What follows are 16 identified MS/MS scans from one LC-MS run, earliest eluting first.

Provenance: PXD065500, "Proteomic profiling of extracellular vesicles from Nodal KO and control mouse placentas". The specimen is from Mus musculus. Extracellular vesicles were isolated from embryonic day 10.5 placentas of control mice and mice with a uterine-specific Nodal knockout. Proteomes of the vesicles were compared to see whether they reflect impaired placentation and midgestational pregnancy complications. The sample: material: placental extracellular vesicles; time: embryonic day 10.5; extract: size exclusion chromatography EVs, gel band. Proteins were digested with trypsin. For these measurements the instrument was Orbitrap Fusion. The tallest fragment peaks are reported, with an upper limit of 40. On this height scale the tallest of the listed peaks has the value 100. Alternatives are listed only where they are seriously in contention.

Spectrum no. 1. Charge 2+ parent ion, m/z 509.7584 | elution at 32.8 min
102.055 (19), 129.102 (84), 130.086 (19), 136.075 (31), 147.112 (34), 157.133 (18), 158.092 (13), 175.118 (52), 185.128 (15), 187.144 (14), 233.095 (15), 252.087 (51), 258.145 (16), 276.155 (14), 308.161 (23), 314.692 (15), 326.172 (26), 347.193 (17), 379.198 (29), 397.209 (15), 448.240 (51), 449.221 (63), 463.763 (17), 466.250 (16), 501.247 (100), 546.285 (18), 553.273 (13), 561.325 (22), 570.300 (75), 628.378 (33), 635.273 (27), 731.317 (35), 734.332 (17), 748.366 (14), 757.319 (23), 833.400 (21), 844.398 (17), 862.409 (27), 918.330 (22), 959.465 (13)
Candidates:
#1 RNLADC[+58.0055]LR (0.90)
Protein match: Proteasome subunit beta type-2 (Psmb2, Q9R1P3)
Species: Mus musculus
Observed mass: 1017.502 Da
Marked peaks: prec-NH3++ (501.247) | b5+ (570.300) | y3+ (449.221) | y1+ (175.118) | b6+ (731.317) | y7+ (862.409) | y5+ (635.273) | b7+ (844.398) | y6+ (748.366) | y1-NH3+ (158.092) | b5-NH3+ (553.273)

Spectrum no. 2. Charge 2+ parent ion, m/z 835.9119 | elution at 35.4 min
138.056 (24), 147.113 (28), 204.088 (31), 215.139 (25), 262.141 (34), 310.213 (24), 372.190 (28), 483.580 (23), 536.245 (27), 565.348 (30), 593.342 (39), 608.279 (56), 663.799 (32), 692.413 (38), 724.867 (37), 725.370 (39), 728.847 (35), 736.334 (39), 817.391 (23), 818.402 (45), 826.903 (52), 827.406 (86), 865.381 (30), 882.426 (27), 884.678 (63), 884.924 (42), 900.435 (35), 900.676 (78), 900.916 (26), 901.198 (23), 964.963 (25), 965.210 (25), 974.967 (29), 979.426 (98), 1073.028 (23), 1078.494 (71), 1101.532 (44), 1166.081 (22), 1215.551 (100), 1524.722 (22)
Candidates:
#1 LTLQHVNSNQC[+58.0055]LDK (0.90)
Protein match: Polypeptide N-acetylgalactosaminyltransferase 1 (Galnt1, O08912)
Species: Mus musculus
Observed mass: 1669.809 Da
Marked peaks: y10+ (1215.551) | y8+ (979.426) | prec-NH3++ (827.406) | y9+ (1078.494) | y10++ (608.279) | prec-H2O++ (826.903) | b5+ (593.342) | b6+ (692.413) | y12++ (728.847) | y2+ (262.141) | y11-NH3++ (663.799) | y7+ (865.381) | a5+ (565.348) | y1+ (147.113) | y4+ (536.245) | b2+ (215.139) | b3-H2O+ (310.213) | b13+ (1524.722)

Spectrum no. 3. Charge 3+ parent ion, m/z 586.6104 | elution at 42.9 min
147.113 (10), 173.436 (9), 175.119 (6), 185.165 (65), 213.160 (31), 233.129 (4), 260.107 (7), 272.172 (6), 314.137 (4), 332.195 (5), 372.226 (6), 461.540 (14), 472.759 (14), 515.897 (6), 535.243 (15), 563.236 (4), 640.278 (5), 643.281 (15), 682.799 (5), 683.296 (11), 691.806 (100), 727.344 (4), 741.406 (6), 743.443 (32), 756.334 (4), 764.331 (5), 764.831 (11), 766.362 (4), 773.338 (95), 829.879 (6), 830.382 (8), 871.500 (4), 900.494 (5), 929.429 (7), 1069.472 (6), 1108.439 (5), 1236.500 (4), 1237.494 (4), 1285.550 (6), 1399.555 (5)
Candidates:
#1 VIYPTDSRGEFC[+58.0055]GQK (0.90)
Protein match: Choline transporter-like protein 2 (Slc44a2, Q8BY89)
Species: Mus musculus
Observed mass: 1756.809 Da
Marked peaks: y12++ (691.806) | y13++ (773.338) | a2+ (185.165) | b2+ (213.160) | y9++ (535.243) | y11++ (643.281) | y12+++ (461.540) | y13-NH3++ (764.831) | y12-NH3++ (683.296) | y1+ (147.113) | y14++ 13C (830.382) | y9+ (1069.472) | y14++ (829.879) | y13+++ (515.897) | y11+ (1285.550) | y13-H2O++ (764.331) | y3+ (332.195) | y5+ (640.278) | y12-H2O++ (682.799) | PTD internal (314.137)

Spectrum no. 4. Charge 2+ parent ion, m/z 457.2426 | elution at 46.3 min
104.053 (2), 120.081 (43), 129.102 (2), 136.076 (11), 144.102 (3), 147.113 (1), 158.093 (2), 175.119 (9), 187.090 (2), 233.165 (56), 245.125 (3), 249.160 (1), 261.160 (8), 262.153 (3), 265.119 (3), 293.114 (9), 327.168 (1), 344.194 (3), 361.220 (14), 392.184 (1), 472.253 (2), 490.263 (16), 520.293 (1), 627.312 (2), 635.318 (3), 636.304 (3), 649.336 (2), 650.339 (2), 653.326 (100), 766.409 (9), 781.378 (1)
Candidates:
#1 FIYEVSR (0.99)
Explained intensity: 94%
Bond coverage: 6 of 6
Protein match: Alpha-fetoprotein (Afp, P02772)
Species: Mus musculus
Observed mass: 912.471 Da
Marked peaks: y5+ (653.326) | a2+ (233.165) | Imm-F (120.081) | y4+ (490.263) | y3+ (361.220) | Imm-Y (136.076) | YE internal (293.114) | y6+ (766.409) | y1+ (175.119) | b2+ (261.160) | y2-NH3+ (245.125) | YE-CO internal (265.119) | y2+ (262.153) | y3-NH3+ (344.194) | y5-NH3+ (636.304) | y5-H2O+ (635.318) | y4-H2O+ (472.253) | y1-NH3+ (158.093) | YEV internal (392.184) | y5++ (327.168)

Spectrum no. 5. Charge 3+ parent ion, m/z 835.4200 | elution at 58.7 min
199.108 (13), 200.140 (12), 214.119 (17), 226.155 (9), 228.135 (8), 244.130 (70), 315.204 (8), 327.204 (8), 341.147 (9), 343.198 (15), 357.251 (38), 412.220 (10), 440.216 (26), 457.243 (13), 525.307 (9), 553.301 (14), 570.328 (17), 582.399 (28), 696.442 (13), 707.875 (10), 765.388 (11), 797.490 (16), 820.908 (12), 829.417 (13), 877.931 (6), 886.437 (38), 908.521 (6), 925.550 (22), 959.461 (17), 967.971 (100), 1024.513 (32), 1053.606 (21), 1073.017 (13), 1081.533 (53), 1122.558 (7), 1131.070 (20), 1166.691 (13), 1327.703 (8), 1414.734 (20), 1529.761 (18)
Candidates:
#1 SGVVNIYNQDSC[+58.0055]LQQTNPKPIK (0.90)
Protein match: U3 small nucleolar RNA-associated protein 18 homolog (Utp18, Q5SSI6)
Species: Mus musculus
Observed mass: 2503.238 Da
Marked peaks: y16++ (967.971) | b3+ (244.130) | y18++ (1081.533) | y3+ (357.251) | y15++ (886.437) | y17++ (1024.513) | y5+ (582.399) | b5-NH3+ (440.216) | y8+ (925.550) | y9+ (1053.606) | y12+ (1414.734) | y19++ (1131.070) | y13+ (1529.761) | VN internal (214.119) | b6+ (570.328) | y16-NH3++ (959.461) | y7+ (797.490) | b4+ (343.198) | b6-NH3+ (553.301) | y6+ (696.442) | y14++ (829.417) | y10+ (1166.691) | b5+ (457.243) | y18-NH3++ (1073.017) | NI-CO internal (200.140) | y14-NH3++ (820.908) | y13++ (765.388) | y12++ (707.875) | PK internal (226.155) | VNI internal (327.204) | a4+ (315.204) | y11+ (1327.703) | NI internal (228.135) | y19-NH3++ (1122.558) | y15-NH3++ (877.931) | y8-NH3+ (908.521)

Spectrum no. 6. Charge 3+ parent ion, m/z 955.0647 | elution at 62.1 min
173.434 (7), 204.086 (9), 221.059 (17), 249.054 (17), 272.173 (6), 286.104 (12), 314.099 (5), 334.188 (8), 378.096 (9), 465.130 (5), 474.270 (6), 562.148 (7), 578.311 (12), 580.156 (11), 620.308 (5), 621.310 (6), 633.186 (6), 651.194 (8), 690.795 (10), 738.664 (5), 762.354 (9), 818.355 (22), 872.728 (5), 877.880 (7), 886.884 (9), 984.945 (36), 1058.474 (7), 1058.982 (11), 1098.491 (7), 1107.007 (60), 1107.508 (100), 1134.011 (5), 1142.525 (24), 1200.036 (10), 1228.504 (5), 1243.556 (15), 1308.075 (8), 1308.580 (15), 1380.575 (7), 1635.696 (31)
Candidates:
#1 SC[+58.0055]ESDAPFPVHPGTPEC[+58.0055]C[+58.0055]TKEGLER (0.90)
Protein match: Vitamin D-binding protein (Gc, P21614)
Species: Mus musculus
Observed mass: 2862.172 Da
Marked peaks: y19++ 13C (1107.508) | y19++ (1107.007) | y17++ (984.945) | y14+ (1635.696) | y20++ (1142.525) | y14++ (818.355) | b2+ (249.054) | a2+ (221.059) | y22++ (1243.556) | y23++ 13C (1308.580) | PFPVH internal (578.311) | b5+ (580.156) | y18++ 13C (1058.982) | y11++ (690.795) | y21++ (1200.036) | b3+ (378.096) | y15++ (886.884) | y23++ (1308.075) | PVH internal (334.188) | b6+ (651.194) | y11+ (1380.575) | y15-H2O++ (877.880) | y18++ (1058.474) | b5-H2O+ (562.148) | y19-NH3++ (1098.491) | b6-H2O+ (633.186) | y4+ (474.270) | b11+ (1228.504) | b4+ (465.130) | y20-NH3++ (1134.011)

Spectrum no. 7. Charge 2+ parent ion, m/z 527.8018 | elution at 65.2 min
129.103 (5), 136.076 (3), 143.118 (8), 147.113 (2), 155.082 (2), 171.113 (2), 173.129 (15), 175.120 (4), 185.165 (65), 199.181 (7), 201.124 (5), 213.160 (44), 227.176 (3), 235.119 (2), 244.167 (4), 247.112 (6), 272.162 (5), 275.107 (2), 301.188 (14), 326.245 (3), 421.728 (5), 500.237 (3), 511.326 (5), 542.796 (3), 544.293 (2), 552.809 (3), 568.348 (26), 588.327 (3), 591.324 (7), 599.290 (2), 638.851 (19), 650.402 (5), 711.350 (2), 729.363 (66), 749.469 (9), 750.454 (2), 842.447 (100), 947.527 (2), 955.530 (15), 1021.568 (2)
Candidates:
#1 VLLC[+58.0055]GPIGPK (0.90)
Protein match: ADP-dependent glucokinase (Adpgk, Q8VDL4)
Species: Mus musculus
Observed mass: 1053.589 Da
Marked peaks: y8+ (842.447) | y7+ (729.363) | a2+ (185.165) | b2+ (213.160) | y6+ (568.348) | y9+ (955.530) | y3+ (301.188) | IG-CO internal (143.118) | LL-CO internal (199.181) | LC[+58.0055]-CO internal (247.112) | y5+ (511.326) | y1-H2O+ (129.103) | y8++ (421.728) | y2+ (244.167) | LL internal (227.176) | b3+ (326.245) | LC[+58.0055] internal (275.107) | y1+ (147.113) | IG internal (171.113) | GP internal (155.082)

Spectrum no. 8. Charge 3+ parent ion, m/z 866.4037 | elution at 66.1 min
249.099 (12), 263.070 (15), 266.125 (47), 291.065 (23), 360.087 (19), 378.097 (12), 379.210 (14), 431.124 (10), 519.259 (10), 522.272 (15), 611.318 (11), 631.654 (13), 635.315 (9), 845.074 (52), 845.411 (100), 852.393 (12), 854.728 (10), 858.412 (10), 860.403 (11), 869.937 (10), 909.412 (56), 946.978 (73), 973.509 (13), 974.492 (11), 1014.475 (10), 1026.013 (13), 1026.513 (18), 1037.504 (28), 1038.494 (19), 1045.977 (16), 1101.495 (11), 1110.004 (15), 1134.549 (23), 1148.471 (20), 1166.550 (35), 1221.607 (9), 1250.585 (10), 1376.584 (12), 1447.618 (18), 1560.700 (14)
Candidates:
#1 HQIQSYTC[+58.0055]EIDALKGTNDSLM[+15.9949]R (0.90)
Protein match: Desmin (Des, P31001)
Species: Mus musculus
Observed mass: 2596.189 Da
Marked peaks: y8-CH4SO+ (845.411) | y8+ (909.412) | prec-CH4SO+++ (845.074) | b2+ (266.125) | y20++ (1166.550) | y9+ (1037.504) | C[+58.0055]E internal (291.065) | y20-CH4SO++ (1134.549) | b9+ (1148.471) | y9+ 13C (1038.494) | b12+ (1447.618) | y18++ (1045.977) | TC[+58.0055] internal (263.070) | y19++ (1110.004) | y4+ (522.272) | b3+ (379.210) | b13+ (1560.700) | y9-CH4SO+ (973.509) | b2-NH3+ (249.099) | y7+ (852.393) | b11+ (1376.584) | prec-H2O+++ (860.403) | y19-NH3++ (1101.495) | y11++ (611.318) | y9++ (519.259) | b7+ (858.412)

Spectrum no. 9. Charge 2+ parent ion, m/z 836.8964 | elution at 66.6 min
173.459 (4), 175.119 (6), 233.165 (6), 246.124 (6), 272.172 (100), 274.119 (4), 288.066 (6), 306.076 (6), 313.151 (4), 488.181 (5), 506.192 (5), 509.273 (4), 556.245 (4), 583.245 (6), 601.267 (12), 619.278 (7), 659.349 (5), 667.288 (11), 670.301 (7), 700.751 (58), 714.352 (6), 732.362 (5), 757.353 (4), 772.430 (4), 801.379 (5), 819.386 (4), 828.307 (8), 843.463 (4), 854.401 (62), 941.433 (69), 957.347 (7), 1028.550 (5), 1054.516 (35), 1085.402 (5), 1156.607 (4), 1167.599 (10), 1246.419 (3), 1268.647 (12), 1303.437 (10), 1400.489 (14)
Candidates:
#1 GSC[+58.0055]VTLLSPSPEGDPR (0.90)
Protein match: Endoglin (Eng, Q63961)
Species: Mus musculus
Observed mass: 1671.778 Da
Marked peaks: y2+ (272.172) | y9+ (941.433) | y8+ (854.401) | y10+ (1054.516) | y12+ (1268.647) | b6-H2O+ (601.267) | y11+ (1167.599) | b6+ (619.278) | b3-H2O+ (288.066) | b7-H2O+ (714.352) | b3+ (306.076) | y1+ (175.119) | b7+ (732.362) | b5+ (506.192) | b5-H2O+ (488.181) | b8-H2O+ (801.379) | y7+ (757.353) | b8+ (819.386)

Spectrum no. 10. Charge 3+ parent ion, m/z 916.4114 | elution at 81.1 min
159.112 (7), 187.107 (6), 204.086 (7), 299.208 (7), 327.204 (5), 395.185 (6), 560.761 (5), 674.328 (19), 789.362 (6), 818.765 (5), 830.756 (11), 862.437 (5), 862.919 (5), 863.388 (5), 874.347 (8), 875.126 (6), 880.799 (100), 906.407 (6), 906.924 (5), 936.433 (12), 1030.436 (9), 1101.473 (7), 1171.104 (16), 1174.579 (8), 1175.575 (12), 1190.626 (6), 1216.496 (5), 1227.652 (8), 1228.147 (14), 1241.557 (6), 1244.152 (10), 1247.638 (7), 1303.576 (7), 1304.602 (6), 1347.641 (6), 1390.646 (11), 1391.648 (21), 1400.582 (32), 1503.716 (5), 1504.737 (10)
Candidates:
#1 HQGSELHFPSVQPSDAGVYIC[+58.0055]TC[+58.0055]R (0.90)
Protein match: Basement membrane-specific heparan sulfate proteoglycan core protein (Hspg2, Q05793)
Species: Mus musculus
Observed mass: 2746.212 Da
Marked peaks: y12+ (1400.582) | b12++ (674.328) | b8+ (936.433) | y8+ (1030.436) | y6+ (874.347) | y9+ (1101.473) | y22++ (1241.557) | b12+ (1347.641) | b7+ (789.362) | b7++ (395.185) | y16++ (906.407) | b10++ (560.761) | y10+ (1216.496)
Likely interfering peptide: GVGIISEGNETVEDIAAR, charge 2, m/z 915.46; its peaks: b4+ (327.204) | y11+ (1174.579) | y13+ (1390.646) | y14+ (1503.716)

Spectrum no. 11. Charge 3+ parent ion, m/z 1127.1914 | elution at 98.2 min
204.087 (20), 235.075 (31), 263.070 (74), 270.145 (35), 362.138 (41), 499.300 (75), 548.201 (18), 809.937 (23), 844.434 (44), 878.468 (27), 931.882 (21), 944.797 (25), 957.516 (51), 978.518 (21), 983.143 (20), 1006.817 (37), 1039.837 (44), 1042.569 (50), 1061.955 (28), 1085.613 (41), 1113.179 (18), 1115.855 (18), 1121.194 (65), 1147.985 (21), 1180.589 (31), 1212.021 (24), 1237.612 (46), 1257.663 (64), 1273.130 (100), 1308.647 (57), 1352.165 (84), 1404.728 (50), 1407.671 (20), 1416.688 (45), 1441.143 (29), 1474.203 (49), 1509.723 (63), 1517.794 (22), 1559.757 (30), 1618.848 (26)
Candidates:
#1 TC[+58.0055]VADESAANC[+58.0055]DKSLHTLFGDKLC[+58.0055]AIPNLR (0.90)
Protein match: Albumin (Alb, P07724)
Species: Mus musculus
Observed mass: 3378.552 Da
Marked peaks: y22++ (1273.130) | y24++ (1352.165) | y4+ (499.300) | b2+ (263.070) | prec-H2O+++ (1121.194) | y11+ (1257.663) | y27++ (1509.723) | y23++ (1308.647) | y8+ (957.516) | y12+ (1404.728) | y18++ (1042.569) | y26++ (1474.203) | y21++ (1237.612) | y25++ (1416.688) | y7+ (844.434) | y28+++ (1039.837) | y9+ (1085.613) | b3+ (362.138) | y27+++ (1006.817) | y20++ (1180.589) | a2+ (235.075) | b26++ (1441.143) | b19++ (1061.955) | y15++ (878.468) | y14+ (1618.848) | b22++ (1212.021) | y14++ (809.937) | y17++ (978.518) | b21++ (1147.985) | b17++ (931.882) | y25-H2O++ (1407.671) | b5+ (548.201)

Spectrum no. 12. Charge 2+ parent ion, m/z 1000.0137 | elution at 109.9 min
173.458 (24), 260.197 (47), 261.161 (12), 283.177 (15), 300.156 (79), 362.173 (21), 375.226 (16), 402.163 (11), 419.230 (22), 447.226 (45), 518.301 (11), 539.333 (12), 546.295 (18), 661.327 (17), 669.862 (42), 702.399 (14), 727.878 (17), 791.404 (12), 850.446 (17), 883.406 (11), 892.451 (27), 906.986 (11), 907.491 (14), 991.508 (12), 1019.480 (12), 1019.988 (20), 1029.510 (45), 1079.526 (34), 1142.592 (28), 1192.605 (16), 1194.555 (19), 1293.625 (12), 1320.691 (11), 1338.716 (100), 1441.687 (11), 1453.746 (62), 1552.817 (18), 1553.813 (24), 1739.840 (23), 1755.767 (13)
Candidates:
#1 ADIFVDPVLHTAC[+58.0055]ALDIK (0.90)
Protein match: Golgi apparatus protein 1 (Glg1, Q61543)
Species: Mus musculus
Observed mass: 1998.013 Da
Marked peaks: y12+ (1338.716) | b3+ (300.156) | y13+ (1453.746) | y2+ (260.197) | y9+ (1029.510) | b4+ (447.226) | y12++ (669.862) | y10+ (1142.592) | y8+ (892.451) | y14+ 13C (1553.813) | b16+ (1739.840) | a4+ (419.230) | FVD internal (362.173) | y14+ (1552.817) | b5+ (546.295) | b6+ (661.327) | y15++ (850.446) | y3+ (375.226) | y16++ 13C (907.491) | prec-NH3++ (991.508) | IF internal (261.161) | y7+ (791.404) | y16++ (906.986) | a5+ (518.301)

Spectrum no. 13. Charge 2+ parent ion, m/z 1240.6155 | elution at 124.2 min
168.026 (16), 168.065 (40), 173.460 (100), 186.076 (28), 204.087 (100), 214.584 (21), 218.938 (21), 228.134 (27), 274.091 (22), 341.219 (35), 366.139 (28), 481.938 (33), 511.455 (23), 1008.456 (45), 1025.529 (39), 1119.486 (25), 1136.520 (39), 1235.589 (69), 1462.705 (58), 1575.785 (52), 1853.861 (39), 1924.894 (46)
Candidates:
#1 AGVLSQADYLNLVQC[+58.0055]ETLEDLK (0.90)
Protein match: V-type proton ATPase subunit d 1 (Atp6v0d1, P51863)
Species: Mus musculus
Observed mass: 2479.216 Da
Marked peaks: y10+ (1235.589) | y12+ (1462.705) | y13+ (1575.785) | y16+ (1924.894) | y8+ (1008.456) | y9+ (1136.520) | y15+ (1853.861) | b4+ (341.219) | b3+ (228.134) | y9-NH3+ (1119.486)

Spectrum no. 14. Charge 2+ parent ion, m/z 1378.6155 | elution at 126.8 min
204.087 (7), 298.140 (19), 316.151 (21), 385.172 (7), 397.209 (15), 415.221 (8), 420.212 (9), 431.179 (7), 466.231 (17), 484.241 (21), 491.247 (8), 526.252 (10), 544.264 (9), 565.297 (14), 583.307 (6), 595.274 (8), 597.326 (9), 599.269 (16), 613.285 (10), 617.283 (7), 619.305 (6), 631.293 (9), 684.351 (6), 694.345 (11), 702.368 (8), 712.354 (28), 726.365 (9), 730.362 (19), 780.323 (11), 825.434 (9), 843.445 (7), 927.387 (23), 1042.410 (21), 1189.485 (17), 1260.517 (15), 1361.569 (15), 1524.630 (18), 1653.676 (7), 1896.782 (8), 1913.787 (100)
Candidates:
#1 LDSVESVLPYEYTAFDFC[+58.0055]QASEGK (0.90)
Protein match: Transmembrane 9 superfamily member 2 (Tm9sf2, P58021)
Species: Mus musculus
Observed mass: 2755.216 Da
Marked peaks: y16+ (1913.787) | b7-H2O+ (712.354) | y8+ (927.387) | y9+ (1042.410) | b3+ (316.151) | b3-H2O+ (298.140) | b7+ (730.362) | y13+ (1524.630) | y10+ (1189.485) | y11+ (1260.517) | y12+ (1361.569) | b4-H2O+ (397.209) | y7+ (780.323) | b6-H2O+ (613.285) | b5-H2O+ (526.252) | b8-H2O+ (825.434) | b6+ (631.293) | b5+ (544.264) | y4+ (420.212) | y5+ (491.247) | b4+ (415.221) | y16-NH3+ (1896.782) | a7+ (702.368) | b8+ (843.445) | y14+ (1653.676) | DSVE internal (431.179) | y6+ (619.305)

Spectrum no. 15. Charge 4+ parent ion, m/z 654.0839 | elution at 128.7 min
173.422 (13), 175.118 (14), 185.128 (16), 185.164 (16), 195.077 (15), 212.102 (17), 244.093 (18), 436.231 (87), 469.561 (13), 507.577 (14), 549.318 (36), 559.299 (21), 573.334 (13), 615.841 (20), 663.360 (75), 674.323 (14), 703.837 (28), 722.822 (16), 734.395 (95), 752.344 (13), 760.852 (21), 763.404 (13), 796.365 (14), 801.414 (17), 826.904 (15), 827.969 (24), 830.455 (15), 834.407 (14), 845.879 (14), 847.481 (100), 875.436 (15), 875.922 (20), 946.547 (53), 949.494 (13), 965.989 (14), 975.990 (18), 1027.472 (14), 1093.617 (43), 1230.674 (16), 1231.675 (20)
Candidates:
#1 NPDVEKDC[+58.0055]PTIIHFVLANINFR (0.90)
Protein match: Cytosolic phospholipase A2 (Pla2g4a, P47713)
Species: Mus musculus
Observed mass: 2612.306 Da
Marked peaks: y7+ (847.481) | y6+ (734.395) | y3+ (436.231) | y5+ (663.360) | y8+ (946.547) | y9+ (1093.617) | y4+ (549.318) | y14++ (827.969) | b13++ (760.852) | y10++ (615.841) | y10+ 13C (1231.675) | b17++ (975.990) | b2+ (212.102) | y20+++ (801.414) | y10+ (1230.674) | LA internal (185.128) | b2-NH3+ (195.077) | y7-NH3+ (830.455) | b13+++ (507.577) | y16++ (965.989) | y1+ (175.118) | b14++ (834.407) | b13-NH3++ (752.344)

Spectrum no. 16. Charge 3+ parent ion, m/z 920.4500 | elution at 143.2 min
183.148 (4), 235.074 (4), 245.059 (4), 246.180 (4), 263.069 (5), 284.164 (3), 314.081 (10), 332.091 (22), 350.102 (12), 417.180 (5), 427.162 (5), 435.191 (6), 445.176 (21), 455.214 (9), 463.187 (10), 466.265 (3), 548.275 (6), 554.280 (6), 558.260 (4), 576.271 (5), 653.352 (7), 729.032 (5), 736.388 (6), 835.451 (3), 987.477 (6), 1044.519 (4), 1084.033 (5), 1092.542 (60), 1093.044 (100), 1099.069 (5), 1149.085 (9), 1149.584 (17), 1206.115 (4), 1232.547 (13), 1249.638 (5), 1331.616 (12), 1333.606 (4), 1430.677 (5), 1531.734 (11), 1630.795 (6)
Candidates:
#1 C[+58.0055]TSLLPLEDVVTVVTHEDC[+58.0055]ITEVK (0.90)
Protein match: Inositol 1,4,5-trisphosphate-gated calcium channel ITPR3 (Itpr3, P70227)
Species: Mus musculus
Observed mass: 2758.328 Da
Marked peaks: y19++ 13C (1093.044) | y19++ (1092.542) | b3-H2O+ (332.091) | b4-H2O+ (445.176) | y20++ 13C (1149.584) | y10+ (1232.547) | y11+ (1331.616) | b3+ (350.102) | y13+ (1531.734) | b4+ (463.187) | y20++ (1149.085) | PLED internal (455.214) | PLEDVV internal (653.352) | PLEDV internal (554.280) | a5+ (548.275) | y17++ (987.477) | y14+ (1630.795) | a4+ (435.191) | b5+ (576.271) | y19-NH3++ (1084.033) | b2+ (263.069) | y12+ (1430.677) | y2+ (246.180) | a2+ (235.074) | b5-H2O+ (558.260) | b2-H2O+ (245.059)